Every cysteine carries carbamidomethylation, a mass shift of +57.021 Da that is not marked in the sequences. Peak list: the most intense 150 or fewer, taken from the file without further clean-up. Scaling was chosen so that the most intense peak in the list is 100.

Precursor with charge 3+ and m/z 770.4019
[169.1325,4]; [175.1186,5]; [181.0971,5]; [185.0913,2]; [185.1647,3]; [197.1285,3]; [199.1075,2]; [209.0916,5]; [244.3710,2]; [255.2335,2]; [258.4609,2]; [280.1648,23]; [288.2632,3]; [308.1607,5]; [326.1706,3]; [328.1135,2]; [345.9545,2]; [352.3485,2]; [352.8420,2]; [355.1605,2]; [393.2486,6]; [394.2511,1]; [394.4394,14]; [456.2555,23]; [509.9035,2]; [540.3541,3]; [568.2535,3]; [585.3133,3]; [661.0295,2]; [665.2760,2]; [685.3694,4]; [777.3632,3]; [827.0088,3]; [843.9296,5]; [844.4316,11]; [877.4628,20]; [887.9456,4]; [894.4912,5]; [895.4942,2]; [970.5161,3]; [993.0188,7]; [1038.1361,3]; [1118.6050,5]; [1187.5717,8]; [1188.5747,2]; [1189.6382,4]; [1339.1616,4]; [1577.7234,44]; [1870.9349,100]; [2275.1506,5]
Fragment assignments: y1 175.1186; y4 456.2555; y8 894.4912; y12 2+ 685.3694; y15 2+ 843.9296; y17 1870.9349; b3 326.1706; y8-NH3 877.4628; y10-NH3 1118.6050; y11-NH3 1189.6382; b2-H2O 209.0916; b3-H2O 308.1607; a2 199.1075; internal PV-CO 169.1325; internal PS 185.0913; internal PV 197.1285; internal PSSTEY 665.2760; y8 isotope 895.4942
Candidates:
  EPVLPSSTEYAQLPQGRPPSR (90%)
Modifications: none; Molecular formula: C101H161N29O33; Precursor mass error: +1.2 ppm; Share of listed intensity explained: 52%; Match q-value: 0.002; Protein match: Ig-like domain-containing protein (A0A5K4FAN4); Protein positions: 211-231; Organism: Schistosoma mansoni

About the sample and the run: The specimen is from Schistosoma mansoni. The peptides result from digestion with trypsin. Spectrometer: Q Exactive HF.